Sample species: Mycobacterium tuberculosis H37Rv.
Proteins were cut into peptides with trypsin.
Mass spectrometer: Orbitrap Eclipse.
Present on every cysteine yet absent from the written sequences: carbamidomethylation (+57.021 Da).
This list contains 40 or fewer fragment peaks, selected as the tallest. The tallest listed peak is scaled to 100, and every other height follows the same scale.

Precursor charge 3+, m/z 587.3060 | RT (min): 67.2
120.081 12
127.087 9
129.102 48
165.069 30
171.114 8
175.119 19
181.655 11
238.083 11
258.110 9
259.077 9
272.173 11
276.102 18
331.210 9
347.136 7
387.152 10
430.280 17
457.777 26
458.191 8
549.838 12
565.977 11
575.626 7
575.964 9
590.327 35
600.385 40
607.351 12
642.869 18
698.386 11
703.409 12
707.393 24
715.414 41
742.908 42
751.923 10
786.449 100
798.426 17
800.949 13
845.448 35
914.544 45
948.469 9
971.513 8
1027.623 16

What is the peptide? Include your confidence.
M[Oxidation]QAEADALKADGIVGVR 0.99

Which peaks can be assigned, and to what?
175.119 y1
331.210 y3
430.280 y4
600.385 y6
715.414 y7
786.449 y8
914.544 y9
457.777 y9++
1027.623 y10
549.838 y11++
607.351 y12++
642.869 y13++
707.393 y14++
742.908 y15++
276.102 b2
347.136 b3
698.386 y7-NH3
798.426 y16-NH3++
259.077 b2-NH3
565.977 precursor-CH4SO+++
171.114 int. GI
258.110 int. ADA
387.152 int. AEAD

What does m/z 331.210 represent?
You are looking at y3 at m/z 331.210, which corresponds to the last 3 residues (GVR), charge 1+.

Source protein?
Encapsulin nanocompartment protein Rv1762c (Rv1762c, O06797), residues 83 to 99.

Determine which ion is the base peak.
m/z 786.449 is assigned as y8, that is, the last 8 residues (ADGIVGVR), charge 1+.